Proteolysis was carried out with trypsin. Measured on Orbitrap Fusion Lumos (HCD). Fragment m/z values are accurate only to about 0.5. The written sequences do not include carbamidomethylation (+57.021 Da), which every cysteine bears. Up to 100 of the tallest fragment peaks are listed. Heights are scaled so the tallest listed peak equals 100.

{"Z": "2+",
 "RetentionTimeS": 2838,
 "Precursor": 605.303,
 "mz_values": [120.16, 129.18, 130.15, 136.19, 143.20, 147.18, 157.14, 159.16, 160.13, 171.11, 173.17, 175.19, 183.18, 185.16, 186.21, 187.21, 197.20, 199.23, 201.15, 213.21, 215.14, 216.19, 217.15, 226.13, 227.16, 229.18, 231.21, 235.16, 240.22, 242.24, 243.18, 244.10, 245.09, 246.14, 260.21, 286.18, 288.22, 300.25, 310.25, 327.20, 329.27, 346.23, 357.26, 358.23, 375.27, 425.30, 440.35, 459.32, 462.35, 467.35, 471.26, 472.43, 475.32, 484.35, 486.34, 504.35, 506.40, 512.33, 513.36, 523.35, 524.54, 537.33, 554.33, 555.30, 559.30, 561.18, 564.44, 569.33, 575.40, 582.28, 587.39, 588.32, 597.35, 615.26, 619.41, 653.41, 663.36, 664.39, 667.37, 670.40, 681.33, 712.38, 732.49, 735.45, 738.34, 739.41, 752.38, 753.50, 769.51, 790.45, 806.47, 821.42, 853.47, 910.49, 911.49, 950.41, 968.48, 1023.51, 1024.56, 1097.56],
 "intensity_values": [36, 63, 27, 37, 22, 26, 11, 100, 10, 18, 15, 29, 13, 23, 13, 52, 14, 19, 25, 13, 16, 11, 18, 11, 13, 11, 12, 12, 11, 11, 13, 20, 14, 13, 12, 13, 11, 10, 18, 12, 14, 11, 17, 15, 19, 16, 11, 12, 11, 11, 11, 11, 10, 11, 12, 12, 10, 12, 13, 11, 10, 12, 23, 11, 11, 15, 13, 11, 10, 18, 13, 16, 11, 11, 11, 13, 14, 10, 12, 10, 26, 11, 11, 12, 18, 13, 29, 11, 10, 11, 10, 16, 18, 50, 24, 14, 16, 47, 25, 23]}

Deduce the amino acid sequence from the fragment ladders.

Precursor m/z = 605.303, charge = 2+, neutral mass = 1208.591 Da.

The y series goes from the C-terminus, and its starting value is water plus a proton (19.018):
y1 147.18: +128.16 = K/Q
y2 310.25: +163.07 = Y
y3 425.30: +115.05 = D
y4 554.33: +129.03 = E
y5 667.37: +113.04 = L/I
y6 738.34: +70.97 = A
y7 853.47: +115.13 = D
y8 910.49: +57.02 = G
y9 1023.51: +113.02 = L/I
Subtracting the last y ion from MH+: 186.09 = possibly W, or A + D, or E + G, or S + V

b series, read from the N-terminus, beginning at a proton (1.007):
b(n) 187.21: +186.20 = possibly W, or A + D, or E + G, or S + V
b(n) 300.25: +113.04 = L/I
b(n) 357.26: +57.01 = G

So far the sequence reads [gap 186.20]LGDALEDY(K/Q), with masses in place of the unread parts. Leu and Ile weigh the same, so both are written L.

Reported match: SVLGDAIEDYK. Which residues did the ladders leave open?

SV accounts for the 186.20 gap (calc. 186.100).
Peptide mass: 1208.592 Da (calculated).

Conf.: 99%
Peak assignments:
mz,ion
159.16,a2
129.18,y1-H2O
187.21,b2
910.49,y8
1023.51,y9
136.19,imm. Y
147.18,y1
1024.56,y9 M+1
911.49,y8 M+1
554.33,y4
853.47,y7
738.34,y6
310.25,y2
357.26,b4
425.30,y3
329.27,a4
537.33,y4-NH3
667.37,y5
555.30,y4 M+1
300.25,b3